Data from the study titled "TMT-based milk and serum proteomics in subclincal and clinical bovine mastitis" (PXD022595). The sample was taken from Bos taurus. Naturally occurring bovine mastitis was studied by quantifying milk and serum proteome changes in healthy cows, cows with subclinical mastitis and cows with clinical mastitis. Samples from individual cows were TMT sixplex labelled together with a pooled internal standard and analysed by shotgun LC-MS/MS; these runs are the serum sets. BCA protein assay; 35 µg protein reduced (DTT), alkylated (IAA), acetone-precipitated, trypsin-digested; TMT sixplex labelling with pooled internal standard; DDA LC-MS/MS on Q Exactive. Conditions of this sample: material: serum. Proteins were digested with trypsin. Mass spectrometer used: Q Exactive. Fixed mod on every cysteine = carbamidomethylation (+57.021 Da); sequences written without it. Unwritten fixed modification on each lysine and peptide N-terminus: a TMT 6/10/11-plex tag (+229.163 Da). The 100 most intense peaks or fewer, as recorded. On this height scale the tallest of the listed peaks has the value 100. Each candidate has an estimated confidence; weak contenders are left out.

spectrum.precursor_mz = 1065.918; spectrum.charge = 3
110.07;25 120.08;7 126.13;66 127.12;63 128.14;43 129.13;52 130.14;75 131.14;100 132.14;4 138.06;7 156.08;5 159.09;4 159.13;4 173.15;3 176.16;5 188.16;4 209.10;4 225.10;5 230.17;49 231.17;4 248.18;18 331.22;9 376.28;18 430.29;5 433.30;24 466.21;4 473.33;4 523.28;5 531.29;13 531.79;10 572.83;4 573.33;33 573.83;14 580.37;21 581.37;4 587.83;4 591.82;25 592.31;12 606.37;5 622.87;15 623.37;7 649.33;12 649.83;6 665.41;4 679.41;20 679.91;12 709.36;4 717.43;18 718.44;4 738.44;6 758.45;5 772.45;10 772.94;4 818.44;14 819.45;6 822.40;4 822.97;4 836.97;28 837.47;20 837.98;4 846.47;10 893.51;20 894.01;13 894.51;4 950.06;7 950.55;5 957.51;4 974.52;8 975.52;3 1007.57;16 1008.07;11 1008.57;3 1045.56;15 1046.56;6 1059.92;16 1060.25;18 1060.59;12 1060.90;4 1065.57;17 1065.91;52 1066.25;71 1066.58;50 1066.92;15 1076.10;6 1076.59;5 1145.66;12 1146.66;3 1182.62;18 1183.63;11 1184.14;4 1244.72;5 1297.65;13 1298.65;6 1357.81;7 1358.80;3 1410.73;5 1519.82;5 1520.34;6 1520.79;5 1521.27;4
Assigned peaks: y1+ +K (376.28), y2+ +G (433.30), y3+ +F (580.37), y4+ +H (717.43), y5+ +E (846.47), y6+ +Q (974.52), y7+ +A (1045.56), y7++ (523.28), y8+ +H (1182.62), y8++ (591.82), y9+ +N[Deamidated] (1297.65), y9++ (649.33), y10+ +L (1410.73), b1+ +T (331.22), b2+ +V (430.29), b7+ (1145.66), b7++ (573.33), b8+ +V (1244.72), b8++ (622.87), b9+ +I (1357.81), b9++ (679.41), b10++ +W (772.45), b11++ +E (836.97), b12++ +L (893.51), b13++ +L (950.06), b14++ +N[Deamidated] (1007.57), b15++ +H (1076.10), y6-NH3+ (957.51), prec-H2O+++ (1059.92), prec+++ (1065.91), internal-HA (209.10), internal-HAQE (466.21), Imm-H (110.07), Imm-F (120.08), Imm-W (159.09), tag ion (230.17), reporter (126.13), reporter (127.12), reporter (128.14), reporter (129.13), reporter (130.14), reporter (131.14), reporter M+1 (132.14), tag ion M+1 (231.17), b7++ M+1 (573.83), y3+ M+1 (581.37), y8++ M+1 (592.31), b8++ M+1 (623.37), y9++ M+1 (649.83), b9++ M+1 (679.91), y4+ M+1 (718.44), b11++ M+1 (837.47), b11++ M+2 (837.98), b12++ M+1 (894.01), b12++ M+2 (894.51), b13++ M+1 (950.55), y6+ M+1 (975.52), b14++ M+1 (1008.07), b14++ M+2 (1008.57), y7+ M+1 (1046.56), prec-H2O+++ M+1 (1060.25), prec-H2O+++ M+2 (1060.59), prec+++ M+1 (1066.25), prec+++ M+2 (1066.58), prec+++ M+3 (1066.92), b7+ M+1 (1146.66), y8+ M+1 (1183.63), y9+ M+1 (1298.65), b9+ M+1 (1358.80)
Best candidate: TVGGKEDVIWELLN[Deamidated]HAQEHFGK (0.99)
Modifications: deamidation on N14; Molecular formula: C137[13C]12H230N33[15N]3O41; Calculated monoisotopic mass: 3194.7333 Da; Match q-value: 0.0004; Taxon: Bos taurus